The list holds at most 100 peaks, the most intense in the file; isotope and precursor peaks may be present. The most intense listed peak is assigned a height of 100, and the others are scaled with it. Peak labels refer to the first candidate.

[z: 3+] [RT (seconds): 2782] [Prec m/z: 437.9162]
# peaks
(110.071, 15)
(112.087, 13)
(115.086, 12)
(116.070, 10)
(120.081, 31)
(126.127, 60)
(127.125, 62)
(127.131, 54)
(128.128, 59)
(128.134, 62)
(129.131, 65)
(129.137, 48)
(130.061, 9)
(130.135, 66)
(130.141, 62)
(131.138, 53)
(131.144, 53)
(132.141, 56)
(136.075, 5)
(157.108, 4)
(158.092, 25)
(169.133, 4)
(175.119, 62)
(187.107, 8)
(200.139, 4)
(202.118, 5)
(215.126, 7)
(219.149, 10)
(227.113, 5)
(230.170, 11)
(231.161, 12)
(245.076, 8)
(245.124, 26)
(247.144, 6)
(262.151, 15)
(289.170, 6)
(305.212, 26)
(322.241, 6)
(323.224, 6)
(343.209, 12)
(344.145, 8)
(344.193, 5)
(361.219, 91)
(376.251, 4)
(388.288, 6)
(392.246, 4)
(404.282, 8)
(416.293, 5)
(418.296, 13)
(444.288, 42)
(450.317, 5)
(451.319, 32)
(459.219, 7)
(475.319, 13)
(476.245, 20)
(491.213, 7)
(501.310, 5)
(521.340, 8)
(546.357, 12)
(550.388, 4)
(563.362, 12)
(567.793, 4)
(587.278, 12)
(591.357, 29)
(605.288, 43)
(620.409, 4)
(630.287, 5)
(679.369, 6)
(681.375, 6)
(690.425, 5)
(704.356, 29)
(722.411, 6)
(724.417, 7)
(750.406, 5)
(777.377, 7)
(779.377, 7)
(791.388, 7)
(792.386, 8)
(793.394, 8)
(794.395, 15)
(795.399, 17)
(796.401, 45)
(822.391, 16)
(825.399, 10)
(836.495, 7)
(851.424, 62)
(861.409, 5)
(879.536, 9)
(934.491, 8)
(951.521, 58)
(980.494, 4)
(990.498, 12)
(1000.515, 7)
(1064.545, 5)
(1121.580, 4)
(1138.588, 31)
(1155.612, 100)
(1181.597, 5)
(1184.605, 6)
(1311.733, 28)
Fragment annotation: 175.119 -> y1 +R; 262.151 -> y2 +S; 361.219 -> y3 +V; 476.245 -> y4 +D; 605.288 -> y5 +E; 704.356 -> y6 +V; 851.424 -> y7 +F; 231.161 -> b1++ +[TMTpro]-R; 836.495 -> b4 +FVE; 951.521 -> b5 +D; 157.108 -> y1-H2O; 158.092 -> y1-NH3; 245.124 -> y2-NH3; 343.209 -> y3-H2O; 344.193 -> y3-NH3; 459.219 -> y4-NH3; 587.278 -> y5-H2O; 591.357 -> b2-NH3; 690.425 -> b3-NH3; 934.491 -> b5-NH3; 1311.733 -> p; 187.107 -> internal VS; 219.149 -> internal FV-CO; 245.076 -> internal ED; 247.144 -> internal FV; 344.145 -> internal VED; 491.213 -> internal FVED; 112.087 -> imm(R-NH3); 120.081 -> imm(F); 305.212 -> cleaved tag; 126.127 -> reporter; 127.125 -> reporter; 127.131 -> reporter; 128.128 -> reporter; 128.134 -> reporter; 129.131 -> reporter; 129.137 -> reporter; 130.135 -> reporter; 130.141 -> reporter; 131.138 -> reporter; 131.144 -> reporter; 132.141 -> reporter
Likeliest peptide: [TMTpro]-RFVEDVSR 99%
Chemical formula: C51[13C]7H95N15[15N]2O17
Monoisotopic mass: 1310.7267 Da
Matched intensity: 68%
Bonds covered: 7 of 7
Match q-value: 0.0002
Protein's organism: Mus musculus
Precursor neutral mass: 1310.727 Da
Order not fixed by the main ion series: none

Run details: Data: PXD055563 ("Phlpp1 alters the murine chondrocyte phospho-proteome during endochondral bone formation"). Sample species: Mus musculus. The sample: material: chondrocytes; extract: total protein (unenriched); fraction: 12. Digestion of the proteins employed trypsin. The mass spectrometer was Orbitrap Fusion Lumos.